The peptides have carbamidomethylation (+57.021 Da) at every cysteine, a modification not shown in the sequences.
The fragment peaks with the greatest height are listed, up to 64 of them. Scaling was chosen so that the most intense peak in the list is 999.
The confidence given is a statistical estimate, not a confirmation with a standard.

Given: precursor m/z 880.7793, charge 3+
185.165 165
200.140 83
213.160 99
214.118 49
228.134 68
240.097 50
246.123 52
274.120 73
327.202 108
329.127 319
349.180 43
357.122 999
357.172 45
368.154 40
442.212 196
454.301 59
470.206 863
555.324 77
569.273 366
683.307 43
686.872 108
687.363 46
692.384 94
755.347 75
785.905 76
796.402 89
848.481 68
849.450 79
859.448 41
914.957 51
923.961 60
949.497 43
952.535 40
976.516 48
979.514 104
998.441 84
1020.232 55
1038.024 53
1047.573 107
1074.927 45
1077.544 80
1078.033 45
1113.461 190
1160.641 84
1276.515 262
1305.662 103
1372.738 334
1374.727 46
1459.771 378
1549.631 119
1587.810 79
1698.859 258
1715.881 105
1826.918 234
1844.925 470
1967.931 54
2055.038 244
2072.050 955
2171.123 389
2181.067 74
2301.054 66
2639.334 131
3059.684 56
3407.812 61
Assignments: 357.122 is b3; 2072.050 is y19; 470.206 is b4; 1844.925 is y17; 2171.123 is y20; 1459.771 is y14; 569.273 is b5; 1372.738 is y13; 329.127 is a3; 1698.859 is y16-NH3; 2055.038 is y19-NH3; 1826.918 is y17-H2O; 442.212 is a4; 185.165 is int(VL-CO); 327.202 is int(LVN); 686.872 is y13++; 1047.573 is y10; 1715.881 is y16; 979.514 is y18++; 213.160 is int(VL); 692.384 is y6; 796.402 is b7; 1160.641 is y11; 200.140 is int(NI-CO); 1077.544 is y20-NH3++; 849.450 is y16-H2O++; 1587.810 is y15; 555.324 is y5; 785.905 is y15-NH3++; 228.134 is int(NI); 848.481 is y8; 214.118 is int(VN); 976.516 is y9; 683.307 is b6
Top hit: CN[Ammonia-loss]VLVNIEQQSPDIAQGVHGHLTK 0.75

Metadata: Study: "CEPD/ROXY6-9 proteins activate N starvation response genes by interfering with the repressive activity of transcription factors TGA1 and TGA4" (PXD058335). The sample was sourced from Arabidopsis thaliana. Proteins were proteolysed with trypsin. For these measurements the instrument was Q Exactive HF. Multiply charged fragments may be listed at their singly charged m/z, since the data were charge-deconvoluted.